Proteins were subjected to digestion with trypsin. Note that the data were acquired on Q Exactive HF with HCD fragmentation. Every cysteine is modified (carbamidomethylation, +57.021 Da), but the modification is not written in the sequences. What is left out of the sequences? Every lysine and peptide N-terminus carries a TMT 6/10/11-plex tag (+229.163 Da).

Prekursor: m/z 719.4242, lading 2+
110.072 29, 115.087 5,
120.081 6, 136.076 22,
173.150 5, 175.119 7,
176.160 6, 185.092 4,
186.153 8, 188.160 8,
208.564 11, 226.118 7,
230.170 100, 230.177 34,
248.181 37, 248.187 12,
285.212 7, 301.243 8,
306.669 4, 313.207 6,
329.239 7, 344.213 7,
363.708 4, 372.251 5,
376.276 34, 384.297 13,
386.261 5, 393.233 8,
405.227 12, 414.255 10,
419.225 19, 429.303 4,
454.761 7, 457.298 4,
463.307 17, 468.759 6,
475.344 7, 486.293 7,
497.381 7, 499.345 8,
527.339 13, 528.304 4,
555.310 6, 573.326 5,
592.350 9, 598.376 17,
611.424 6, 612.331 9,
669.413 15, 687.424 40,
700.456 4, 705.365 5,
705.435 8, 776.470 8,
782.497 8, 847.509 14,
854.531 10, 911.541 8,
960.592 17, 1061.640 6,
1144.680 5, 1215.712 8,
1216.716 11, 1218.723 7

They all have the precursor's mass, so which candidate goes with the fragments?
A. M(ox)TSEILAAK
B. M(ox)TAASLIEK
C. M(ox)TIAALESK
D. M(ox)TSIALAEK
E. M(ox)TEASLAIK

Selected: C, M(ox)TIAALESK. The b and y ion matches total 3 for A, 3 for B, 8 for C, 3 for D and 3 for E.

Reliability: 99%
Marked peaks: whole tag = 230.170, y4-18^2 = 344.213, y1 = 376.276, b2-64 = 414.255, y2 = 463.307, b3-64 = 527.339, b3-18 = 573.326, y3 = 592.350, b4-64 = 598.376, b5-64 = 669.413, y4-18 = 687.424, y4 = 705.435, y5 = 776.470, b6-64 = 782.497, y6 = 847.509, b7-64 = 911.541, y7 = 960.592, y8 = 1061.640